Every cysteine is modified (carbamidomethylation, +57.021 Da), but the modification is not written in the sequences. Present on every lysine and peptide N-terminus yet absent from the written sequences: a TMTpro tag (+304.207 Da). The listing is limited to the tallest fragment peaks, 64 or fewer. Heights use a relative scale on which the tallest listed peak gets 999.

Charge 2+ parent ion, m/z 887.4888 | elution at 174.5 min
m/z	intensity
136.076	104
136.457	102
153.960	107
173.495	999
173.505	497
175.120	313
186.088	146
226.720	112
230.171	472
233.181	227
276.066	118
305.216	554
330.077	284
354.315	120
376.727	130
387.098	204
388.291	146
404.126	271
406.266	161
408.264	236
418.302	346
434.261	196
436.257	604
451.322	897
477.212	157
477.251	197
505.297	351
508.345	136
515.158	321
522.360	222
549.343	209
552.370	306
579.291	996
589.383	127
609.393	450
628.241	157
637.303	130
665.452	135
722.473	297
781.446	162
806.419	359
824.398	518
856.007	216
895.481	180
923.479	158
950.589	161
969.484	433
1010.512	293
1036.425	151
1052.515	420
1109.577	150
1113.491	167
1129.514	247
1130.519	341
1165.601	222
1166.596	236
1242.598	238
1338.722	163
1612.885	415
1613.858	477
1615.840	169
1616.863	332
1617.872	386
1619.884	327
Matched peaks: y(1) at 451.322, y(2) at 522.360, y(3) at 609.393, y(4) at 722.473, y(6) at 950.589, y(9) at 1338.722, b(1) at 436.257, b(2) at 549.343, b(4) at 824.398, b(5) at 923.479, b(6) at 1052.515, b(7) at 1165.601, a(1) at 408.264, whole tag at 305.216, b(7) isotope at 1166.596
Leading candidate: MICDVEISAK 99%
From protein: DNA polymerase alpha catalytic subunit (Pola1, P33609)
Taxon: Mus musculus
Precursor neutral mass: 1772.963 Da
Order not shown by the fragments: C3-D4

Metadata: The sample was sourced from Mus musculus. Digestion of the proteins employed trypsin. Instrument: Orbitrap Fusion; fragmentation: HCD.